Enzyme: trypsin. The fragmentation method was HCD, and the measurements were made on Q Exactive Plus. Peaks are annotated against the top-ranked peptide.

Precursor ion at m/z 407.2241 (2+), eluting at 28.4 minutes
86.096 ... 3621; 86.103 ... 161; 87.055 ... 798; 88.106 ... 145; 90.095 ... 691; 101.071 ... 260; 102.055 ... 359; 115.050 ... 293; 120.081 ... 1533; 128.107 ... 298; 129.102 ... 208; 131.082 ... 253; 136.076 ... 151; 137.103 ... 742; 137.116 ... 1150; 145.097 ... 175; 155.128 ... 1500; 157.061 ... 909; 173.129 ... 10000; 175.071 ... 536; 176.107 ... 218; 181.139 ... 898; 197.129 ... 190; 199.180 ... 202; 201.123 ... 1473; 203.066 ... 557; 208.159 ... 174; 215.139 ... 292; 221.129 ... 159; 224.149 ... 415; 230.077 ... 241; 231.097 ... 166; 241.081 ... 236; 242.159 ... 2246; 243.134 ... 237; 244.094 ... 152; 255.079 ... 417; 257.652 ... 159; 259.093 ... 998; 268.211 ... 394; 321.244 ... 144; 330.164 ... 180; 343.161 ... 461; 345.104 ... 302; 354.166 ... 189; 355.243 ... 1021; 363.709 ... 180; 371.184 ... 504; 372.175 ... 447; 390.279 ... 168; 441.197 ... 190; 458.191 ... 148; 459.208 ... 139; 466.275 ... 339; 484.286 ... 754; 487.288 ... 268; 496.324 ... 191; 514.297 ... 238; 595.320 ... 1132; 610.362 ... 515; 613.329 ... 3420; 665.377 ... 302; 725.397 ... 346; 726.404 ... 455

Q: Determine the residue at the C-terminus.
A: The residue is lysine (K).

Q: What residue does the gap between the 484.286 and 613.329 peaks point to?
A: Subtraction gives 129.043, which matches the residue mass of glutamate (E) (129.043).

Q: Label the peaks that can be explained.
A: 155.13 y1, 242.16 y2, 355.24 y3, 484.29 y4, 613.33 y5, 363.71 y6²⁺, 201.12 b2, 330.16 b3, 459.21 b4, 137.12 y1-H2O, 224.15 y2-H2O, 466.28 y4-H2O, 595.32 y5-H2O, 441.20 b4-H2O, 173.13 a2, 215.14 int(LE-CO), 231.10 int(EE-CO), 241.08 int(EE-H2O), 243.13 int(LE), 259.09 int(EE), 354.17 int(LEE-H2O), 372.18 int(LEE), 86.10 immonium L/I, 102.06 immonium E

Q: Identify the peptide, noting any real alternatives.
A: SLEELSK[+8.0142] (confident)

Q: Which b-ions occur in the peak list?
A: b2, b3 and b4.

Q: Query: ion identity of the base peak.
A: m/z 173.129 is a2: the first 2 residues (SL), charge 1+, minus CO.